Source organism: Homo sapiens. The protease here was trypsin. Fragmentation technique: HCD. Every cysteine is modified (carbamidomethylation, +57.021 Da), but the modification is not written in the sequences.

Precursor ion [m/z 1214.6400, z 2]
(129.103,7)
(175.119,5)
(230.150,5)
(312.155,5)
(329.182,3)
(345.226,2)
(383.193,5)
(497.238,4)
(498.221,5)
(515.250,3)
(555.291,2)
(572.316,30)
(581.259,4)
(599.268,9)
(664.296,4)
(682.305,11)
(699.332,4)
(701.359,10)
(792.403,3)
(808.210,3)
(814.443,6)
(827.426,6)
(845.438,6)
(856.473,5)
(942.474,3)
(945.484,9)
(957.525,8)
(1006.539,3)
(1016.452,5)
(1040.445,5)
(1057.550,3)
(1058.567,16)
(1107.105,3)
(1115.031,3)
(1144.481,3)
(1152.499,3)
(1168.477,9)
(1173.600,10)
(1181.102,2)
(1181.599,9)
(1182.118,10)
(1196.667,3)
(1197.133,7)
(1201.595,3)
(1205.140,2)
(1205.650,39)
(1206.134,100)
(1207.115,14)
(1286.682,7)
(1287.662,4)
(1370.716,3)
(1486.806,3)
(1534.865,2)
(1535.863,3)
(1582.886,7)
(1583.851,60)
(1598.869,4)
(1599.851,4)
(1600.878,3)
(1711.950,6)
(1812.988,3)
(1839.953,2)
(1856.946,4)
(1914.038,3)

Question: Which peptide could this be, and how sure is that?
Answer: QSLADTTKPSLIN(+0.98)IMIEPQATR (high)

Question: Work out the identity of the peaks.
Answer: 175.119 = y1 | 230.150 = int. TK | 312.155 = b3-17 | 329.182 = b3 | 383.193 = b4-17 | 497.238 = b5-18 | 498.221 = b5-17 | 515.250 = b5 | 555.291 = y5-17 | 572.316 = y5 | 599.268 = b6-17 | 699.332 = b7-18 | 701.359 = y6 | 814.443 = y7 | 827.426 = b8-18 | 845.438 = b8 | 856.473 = y15^2 | 945.484 = y8 | 957.525 = y17^2 | 1058.567 = y9 | 1107.105 = y20^2 | 1173.600 = y10 | 1205.650 = precursor-18^2 | 1206.134 = precursor-17^2 | 1286.682 = y11 | 1370.716 = b13 | 1486.806 = y13 | 1583.851 = y14 | 1711.950 = y15 | 1812.988 = y16 | 1839.953 = b17-17 | 1914.038 = y17